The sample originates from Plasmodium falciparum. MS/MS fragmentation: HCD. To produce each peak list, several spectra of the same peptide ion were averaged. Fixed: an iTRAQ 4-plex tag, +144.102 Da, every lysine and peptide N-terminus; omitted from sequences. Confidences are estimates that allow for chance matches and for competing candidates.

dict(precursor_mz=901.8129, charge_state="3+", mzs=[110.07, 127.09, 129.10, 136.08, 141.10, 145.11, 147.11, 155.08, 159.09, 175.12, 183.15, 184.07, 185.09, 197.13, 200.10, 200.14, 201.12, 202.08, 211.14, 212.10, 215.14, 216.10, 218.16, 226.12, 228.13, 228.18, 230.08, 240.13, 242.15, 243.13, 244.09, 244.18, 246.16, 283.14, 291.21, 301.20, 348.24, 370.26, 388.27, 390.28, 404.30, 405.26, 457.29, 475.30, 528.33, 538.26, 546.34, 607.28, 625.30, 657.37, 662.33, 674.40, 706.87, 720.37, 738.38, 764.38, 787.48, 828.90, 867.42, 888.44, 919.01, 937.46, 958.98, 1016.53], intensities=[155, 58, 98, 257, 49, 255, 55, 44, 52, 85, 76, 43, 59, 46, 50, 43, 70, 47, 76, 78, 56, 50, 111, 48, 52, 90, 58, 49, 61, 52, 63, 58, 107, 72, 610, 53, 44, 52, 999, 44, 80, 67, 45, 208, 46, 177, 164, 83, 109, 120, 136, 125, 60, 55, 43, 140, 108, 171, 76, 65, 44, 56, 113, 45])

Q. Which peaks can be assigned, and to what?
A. y(1) (291.21) | y(2) (388.27) | y(3) (475.30) | y(4) (546.34) | y(5) (674.40) | y(6) (787.48) | y(13)++ (919.01) | b(1) (246.16) | b(3) (538.26) | b(4) (625.30) | b(5) (738.38) | b(6) (867.42) | b(9)++ (706.87) | b(10)++ (764.38) | b(11)++ (828.90) | b(13)++ (958.98) | y(2)-H2O (370.26) | y(3)-H2O (457.29) | y(4)-H2O (528.33) | y(5)-NH3 (657.37) | b(4)-H2O (607.28) | b(5)-H2O (720.37) | a(1) (218.16) | internal SP (185.09) | internal QA (200.10) | internal SL (201.12) | internal LE-CO (215.14) | internal IQ (242.15) | internal LE (243.13) | imm(Y) (136.08) | imm(W) (159.09) | cleaved tag (145.11)

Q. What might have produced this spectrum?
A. TYESLESWKDEFLIQASPK (99%)